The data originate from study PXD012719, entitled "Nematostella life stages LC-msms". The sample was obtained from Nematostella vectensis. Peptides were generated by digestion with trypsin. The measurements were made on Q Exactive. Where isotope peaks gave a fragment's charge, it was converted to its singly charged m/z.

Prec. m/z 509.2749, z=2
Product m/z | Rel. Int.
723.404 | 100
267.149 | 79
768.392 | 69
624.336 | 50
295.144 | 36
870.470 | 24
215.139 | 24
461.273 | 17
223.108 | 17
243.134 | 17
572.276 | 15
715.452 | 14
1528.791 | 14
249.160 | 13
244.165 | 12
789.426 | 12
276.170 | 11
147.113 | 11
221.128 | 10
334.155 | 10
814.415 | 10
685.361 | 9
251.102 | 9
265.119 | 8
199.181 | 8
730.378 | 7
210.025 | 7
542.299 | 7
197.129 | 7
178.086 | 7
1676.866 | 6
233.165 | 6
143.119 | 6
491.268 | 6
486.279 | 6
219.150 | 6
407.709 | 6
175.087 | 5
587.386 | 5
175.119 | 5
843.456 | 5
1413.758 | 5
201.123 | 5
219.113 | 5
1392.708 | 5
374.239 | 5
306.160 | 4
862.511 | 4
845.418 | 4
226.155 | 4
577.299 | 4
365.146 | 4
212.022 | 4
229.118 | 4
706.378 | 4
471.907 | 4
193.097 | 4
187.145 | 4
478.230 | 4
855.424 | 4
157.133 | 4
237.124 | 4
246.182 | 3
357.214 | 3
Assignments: 147.113 = y_1 +K; 374.239 = y_3 +NL; 461.273 = y_4 +S; 624.336 = y_5 +Y; 723.404 = y_6 +V; 870.470 = y_7 +F; 295.144 = b_2 +FF; 357.214 = y_3-NH3; 706.378 = y_6-NH3; 267.149 = a_2; 223.108 = int. YS-CO; 251.102 = int. YS; 365.146 = int. YSN; 478.230 = int. YSNL
Potential peptides:
#1 FFVYSNLK [99%]
Modified residues: none; Molecular formula: C51H72N10O12; Precursor error: +2.1 ppm; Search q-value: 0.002; Protein: Citrate transport protein (NEMVEDRAFT_v1g237474, A7SSE4); Species: Nematostella vectensis; Observed mass: 1016.535 Da; Residues whose order the peaks leave open: N6-L7